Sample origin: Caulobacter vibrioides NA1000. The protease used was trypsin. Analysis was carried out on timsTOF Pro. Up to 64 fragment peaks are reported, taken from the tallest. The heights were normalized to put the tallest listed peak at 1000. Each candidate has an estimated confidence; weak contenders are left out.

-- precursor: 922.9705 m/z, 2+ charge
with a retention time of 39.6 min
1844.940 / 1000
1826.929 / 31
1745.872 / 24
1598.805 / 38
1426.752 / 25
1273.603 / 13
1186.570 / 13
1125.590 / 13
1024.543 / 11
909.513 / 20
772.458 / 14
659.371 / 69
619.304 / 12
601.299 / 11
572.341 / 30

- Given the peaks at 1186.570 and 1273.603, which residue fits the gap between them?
  The two peaks differ by 87.033; this matches serine (S), residue mass 87.032.

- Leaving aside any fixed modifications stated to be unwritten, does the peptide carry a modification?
  None to report.

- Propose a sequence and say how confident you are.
  VFGDSITTDHISPAGSIK, near certain, 99%

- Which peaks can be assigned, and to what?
  - y6, 572.34
- b6-H2O, 601.30
- b6, 619.30
- y7, 659.37
- y8, 772.46
- y9, 909.51
- y10, 1024.54
- y11, 1125.59
- b11, 1186.57
- b12, 1273.60
- y14, 1426.75
- y16, 1598.81
- y17, 1745.87
- precursor, 1844.94

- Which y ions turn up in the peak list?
  y6, y7, y8, y9, y10, y11, y14, y16 and y17.

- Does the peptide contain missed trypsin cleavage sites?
  None present.

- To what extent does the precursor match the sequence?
  Referenced to the computed m/z of 922.9731, the error is -2.8 ppm.